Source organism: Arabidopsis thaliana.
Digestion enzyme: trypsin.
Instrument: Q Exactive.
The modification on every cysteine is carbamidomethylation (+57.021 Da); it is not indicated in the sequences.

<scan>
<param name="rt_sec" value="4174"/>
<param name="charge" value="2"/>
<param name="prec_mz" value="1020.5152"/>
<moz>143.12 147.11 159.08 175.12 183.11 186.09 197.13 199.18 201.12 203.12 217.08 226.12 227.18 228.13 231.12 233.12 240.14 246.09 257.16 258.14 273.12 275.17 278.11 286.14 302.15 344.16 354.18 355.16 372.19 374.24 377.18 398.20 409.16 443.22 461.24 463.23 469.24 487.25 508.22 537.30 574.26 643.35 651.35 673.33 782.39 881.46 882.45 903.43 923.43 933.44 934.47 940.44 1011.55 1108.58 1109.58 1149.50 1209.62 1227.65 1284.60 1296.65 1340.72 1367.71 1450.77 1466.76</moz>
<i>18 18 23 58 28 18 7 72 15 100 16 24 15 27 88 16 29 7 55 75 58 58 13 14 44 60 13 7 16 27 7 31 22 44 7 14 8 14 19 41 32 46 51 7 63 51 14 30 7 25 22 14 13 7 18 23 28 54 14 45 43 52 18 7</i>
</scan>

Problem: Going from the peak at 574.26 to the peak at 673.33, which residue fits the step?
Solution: Observed 99.07, residue mass 99.07, matched to valine (V).

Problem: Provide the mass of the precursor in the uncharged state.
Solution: A neutral mass of 2039.016 Da follows from (m/z − 1.00728) × 2.

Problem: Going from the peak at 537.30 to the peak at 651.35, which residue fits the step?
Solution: Difference 114.05, in line with asparagine (N) (residue mass 114.04).

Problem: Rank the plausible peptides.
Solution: MVASGQVASTGAVVMNYVQK
ID confidence: very high

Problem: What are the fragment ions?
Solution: 147.11 [y1 +K] | 275.17 [y2 +Q] | 374.24 [y3 +V] | 537.30 [y4 +Y] | 651.35 [y5 +N] | 782.39 [y6 +M] | 881.46 [y7 +V] | 1108.58 [y10 +GAV] | 1209.62 [y11 +T] | 1296.65 [y12 +S] | 1367.71 [y13 +A] | 1466.76 [y14 +V] | 231.12 [b2 +MV] | 302.15 [b3 +A] | 574.26 [b6 +SGQ] | 673.33 [b7 +V] | 257.16 [y2-18] | 258.14 [y2-17] | 203.12 [a2] | 159.08 [AS internal] | 186.09 [GQ internal] | 228.13 [QV internal] | 246.09 [MN internal] | 273.12 [SGQ internal] | 278.11 [NY internal] | 344.16 [ASGQ internal] | 372.19 [SGQV internal] | 377.18 [NYV internal] | 508.22 [VMNY internal]